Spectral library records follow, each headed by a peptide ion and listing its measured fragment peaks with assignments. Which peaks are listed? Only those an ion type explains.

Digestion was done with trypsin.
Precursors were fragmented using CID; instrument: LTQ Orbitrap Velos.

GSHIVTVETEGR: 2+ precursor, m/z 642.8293
223.154	1	int. HI-CO
232.140	5	y2
251.149	3	int. HI
264.109	8	b3-H2O
282.119	33	b3
361.182	4	y3
367.208	14	a4
377.192	4	b4-H2O
395.203	52	b4
462.230	15	y4
466.277	6	a5
476.261	4	b5-H2O
494.271	48	b5
561.797	3	y10-H2O++
570.803	60	y10++
573.260	1	y5-H2O
577.309	4	b6-H2O
591.272	29	y5
595.318	14	b6
676.376	12	b7-H2O
690.340	23	y6
694.387	13	b7
773.372	2	y7-H2O
791.387	74	y7
823.428	10	b8
872.446	3	y8-H2O
890.455	100	y8
924.473	3	b9
1003.539	26	y9
1035.508	2	b10-H2O
1053.516	4	b10
ID confidence: 0.99